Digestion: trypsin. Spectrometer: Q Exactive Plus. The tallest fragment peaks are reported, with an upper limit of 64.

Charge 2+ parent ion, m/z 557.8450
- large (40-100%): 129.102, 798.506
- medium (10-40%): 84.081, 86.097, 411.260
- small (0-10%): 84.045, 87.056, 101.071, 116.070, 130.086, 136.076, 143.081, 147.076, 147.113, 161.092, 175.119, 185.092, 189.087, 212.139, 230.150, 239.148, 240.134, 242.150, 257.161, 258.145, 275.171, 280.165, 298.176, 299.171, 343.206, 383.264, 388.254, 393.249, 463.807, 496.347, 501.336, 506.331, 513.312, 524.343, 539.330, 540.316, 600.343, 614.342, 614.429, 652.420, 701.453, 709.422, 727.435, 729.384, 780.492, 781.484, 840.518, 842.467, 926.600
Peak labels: 147.11: y1, 275.17: y2, 388.25: y3, 501.34: y4, 614.43: y5, 701.45: y6, 798.51: y7, 926.60: y8, 463.81: y8(2+), 189.09: b2, 614.34: b6, 727.44: b7, 840.52: b8, 129.10: y1-H2O, 130.09: y1-NH3, 257.16: y2-H2O, 258.15: y2-NH3, 780.49: y7-H2O, 781.48: y7-NH3, 299.17: b3-H2O, 709.42: b7-H2O, 161.09: a2, 280.17: internal PSL-H2O, 298.18: internal PSL, 411.26: internal PSLL, 524.34: internal PSLLI, 84.05: imm(Q-NH3), 84.08: imm(K-NH3), 86.10: imm(L/I), 101.07: imm(Q)
Proposed peptides:
- STKPSLLIQK (99%)
Molecular formula: C50H91N13O15 | Calculated mass: 1113.6758 Da | Mass error: -0.3 ppm | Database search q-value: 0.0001 | Measured neutral mass: 1113.675 Da | Order taken from the database: S1-T2